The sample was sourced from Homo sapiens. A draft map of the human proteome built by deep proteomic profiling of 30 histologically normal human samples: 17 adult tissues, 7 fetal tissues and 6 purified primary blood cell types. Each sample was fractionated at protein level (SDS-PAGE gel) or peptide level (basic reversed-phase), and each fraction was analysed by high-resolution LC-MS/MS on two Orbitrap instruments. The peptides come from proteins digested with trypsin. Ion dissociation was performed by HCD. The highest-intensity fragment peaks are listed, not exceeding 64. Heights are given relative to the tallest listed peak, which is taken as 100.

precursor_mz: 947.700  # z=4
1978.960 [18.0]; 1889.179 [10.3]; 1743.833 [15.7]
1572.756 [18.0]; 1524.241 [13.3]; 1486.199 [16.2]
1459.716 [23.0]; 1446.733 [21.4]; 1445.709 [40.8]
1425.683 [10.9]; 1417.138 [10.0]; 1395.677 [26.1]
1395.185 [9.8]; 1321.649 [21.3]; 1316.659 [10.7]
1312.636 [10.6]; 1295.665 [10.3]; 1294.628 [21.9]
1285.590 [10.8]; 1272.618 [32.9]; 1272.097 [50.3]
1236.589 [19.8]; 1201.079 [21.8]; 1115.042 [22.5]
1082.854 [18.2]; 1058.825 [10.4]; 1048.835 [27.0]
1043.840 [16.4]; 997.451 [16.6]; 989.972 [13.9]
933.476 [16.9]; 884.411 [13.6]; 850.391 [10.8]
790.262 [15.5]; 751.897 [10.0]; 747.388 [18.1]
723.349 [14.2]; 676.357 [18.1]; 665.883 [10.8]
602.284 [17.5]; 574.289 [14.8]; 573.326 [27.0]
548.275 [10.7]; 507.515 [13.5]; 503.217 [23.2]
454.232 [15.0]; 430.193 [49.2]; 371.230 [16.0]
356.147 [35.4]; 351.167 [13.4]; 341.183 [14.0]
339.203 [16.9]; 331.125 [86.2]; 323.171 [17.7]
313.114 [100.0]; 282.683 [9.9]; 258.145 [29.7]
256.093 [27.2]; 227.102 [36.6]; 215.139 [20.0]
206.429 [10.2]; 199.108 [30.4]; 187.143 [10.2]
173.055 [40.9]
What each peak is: b(3)-H2O (313.114), b(3) (331.125), y(22)++ (1272.097), b(4) (430.193), b(1) (173.055), y(12) (1445.709), internal PEE (356.147), internal TP (199.108), internal TGV (258.145), b(2)-H2O (256.093), y(27)+++ (1048.835), y(24)++ iso1 (1395.677), internal PEEF (503.217), y(25)++ (1459.716), y(18)++ (1115.042), y(20)++ (1201.079), y(23)++ (1321.649), internal IT (215.139), y(21)++ (1236.589), y(6) (676.357), y(7) (747.388), y(27)++ (1572.756), y(16) (1978.960), internal PEEFV (602.284), y(8) (933.476), y(3)-H2O (371.230), y(12)++ (723.349), y(16)++ (989.972), y(26)++ (1524.241), b(12) (1316.659), y(23)-H2O++ (1312.636), y(24)++ (1395.185)
Rank 1: (carb)-ETGVITPEEFVAAGDHLVHHC(cam)PTWQWATGEELK, probability 99%
PTMs: carbamylation on the N-terminus and carbamidomethylation on C21
Formula: C169H247N45O53S
From protein: Ubiquitin-like-conjugating enzyme ATG3 (ATG3, Q9NT62)
Neutral mass: 3786.771 Da
Residues the ladder does not order: T2-G3, I5-T6, G14-D15, H16-L17, V18-C21, P22-Q25, T28-K33